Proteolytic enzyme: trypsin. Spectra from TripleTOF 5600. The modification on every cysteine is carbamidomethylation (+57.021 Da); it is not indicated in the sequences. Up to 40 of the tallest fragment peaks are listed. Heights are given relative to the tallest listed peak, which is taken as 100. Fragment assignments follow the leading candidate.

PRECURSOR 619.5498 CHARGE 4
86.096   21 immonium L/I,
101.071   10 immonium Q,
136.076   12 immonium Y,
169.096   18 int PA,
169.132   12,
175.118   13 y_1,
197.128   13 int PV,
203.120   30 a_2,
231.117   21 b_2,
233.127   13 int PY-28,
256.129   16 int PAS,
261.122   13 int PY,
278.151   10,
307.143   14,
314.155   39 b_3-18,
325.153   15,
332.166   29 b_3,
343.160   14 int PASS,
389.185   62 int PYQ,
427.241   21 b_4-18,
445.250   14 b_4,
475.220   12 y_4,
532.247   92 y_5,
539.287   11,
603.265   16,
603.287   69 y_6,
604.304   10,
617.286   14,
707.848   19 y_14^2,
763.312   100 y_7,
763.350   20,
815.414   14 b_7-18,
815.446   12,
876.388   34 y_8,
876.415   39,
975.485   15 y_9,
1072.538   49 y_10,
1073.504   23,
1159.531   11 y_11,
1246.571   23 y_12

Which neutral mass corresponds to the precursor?
Take the m/z, subtract 1.00728, multiply what remains by 4, and you get 2474.170 Da.

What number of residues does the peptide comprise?
Its length is 23 residues.

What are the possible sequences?
VMTIPYQPMPASSPVICAGGQDR (99%)

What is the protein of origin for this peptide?
Poly(rC)-binding protein 1 (PCBP1, Q15365), residues 178 to 200.